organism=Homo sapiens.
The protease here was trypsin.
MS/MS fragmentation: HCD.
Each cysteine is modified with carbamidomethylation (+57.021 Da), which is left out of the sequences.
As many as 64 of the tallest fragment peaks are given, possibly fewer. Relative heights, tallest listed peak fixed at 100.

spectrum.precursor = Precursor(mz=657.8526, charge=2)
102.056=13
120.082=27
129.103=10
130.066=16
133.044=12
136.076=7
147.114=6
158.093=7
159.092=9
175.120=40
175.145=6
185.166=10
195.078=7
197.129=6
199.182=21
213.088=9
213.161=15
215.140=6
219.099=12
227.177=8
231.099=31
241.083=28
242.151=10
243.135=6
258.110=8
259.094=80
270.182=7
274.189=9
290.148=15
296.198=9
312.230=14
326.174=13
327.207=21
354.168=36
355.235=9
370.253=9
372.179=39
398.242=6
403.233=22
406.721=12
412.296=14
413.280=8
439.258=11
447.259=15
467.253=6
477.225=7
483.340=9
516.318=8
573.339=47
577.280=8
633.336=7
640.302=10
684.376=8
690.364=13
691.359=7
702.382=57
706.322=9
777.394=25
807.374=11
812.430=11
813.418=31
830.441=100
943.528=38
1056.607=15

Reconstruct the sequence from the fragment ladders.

From precursor m/z 657.8526 and charge 2+, the neutral mass comes to 1313.691 Da.

y series, reading in from the C-terminus, initial value water plus a proton (19.018):
y1 175.120: +156.102 = R
y2 290.148: +115.028 = D
y3 403.233: +113.085 = L/I
y4 516.318: +113.085 = L/I
y5 573.339: +57.021 = G
y6 702.382: +129.043 = E
y7 830.441: +128.059 = Q
y8 943.528: +113.087 = L/I
y9 1056.607: +113.079 = L/I
What is left from the last y ion to MH+: 258.09 = a gap consistent with E + E

b ions in order from the N-terminus, measured from a proton (1.007):
b2 259.094: +258.087 = a gap consistent with E + E
b3 372.179: +113.085 = L/I

These singly charged ions give only part of the sequence: <258.087>LLQEGLLDR. Mass does not tell L from I, so L stands for either.

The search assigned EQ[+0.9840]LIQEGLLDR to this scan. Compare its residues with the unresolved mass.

EQ[+0.9840] weighs 258.085, for the gap of 258.087.
Calculated mass 1313.683 Da; observed 1313.691 Da.

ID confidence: very strong
Peak annotations:
| m/z | ion |
|---|---|
| 102.056 | a1 |
| 158.093 | y1-NH3 |
| 175.120 | y1 |
| 199.182 | int(LI-CO) |
| 215.140 | int(Q[+0.9840]L-CO) |
| 227.177 | int(LI) |
| 231.099 | a2 |
| 241.083 | b2-H2O |
| 242.151 | int(IQ) |
| 243.135 | int(Q[+0.9840]L) |
| 258.110 | int(QE) |
| 259.094 | b2 |
| 290.148 | y2 |
| 354.168 | b3-H2O |
| 355.235 | int(LIQ) |
| 372.179 | b3 |
| 403.233 | y3 |
| 406.721 | y7-H2O++ |
| 467.253 | b4-H2O |
| 516.318 | y4 |
| 573.339 | y5 |
| 684.376 | y6-H2O |
| 702.382 | y6 |
| 812.430 | y7-H2O |
| 813.418 | y7-NH3 |
| 830.441 | y7 |
| 943.528 | y8 |
| 1056.607 | y9 |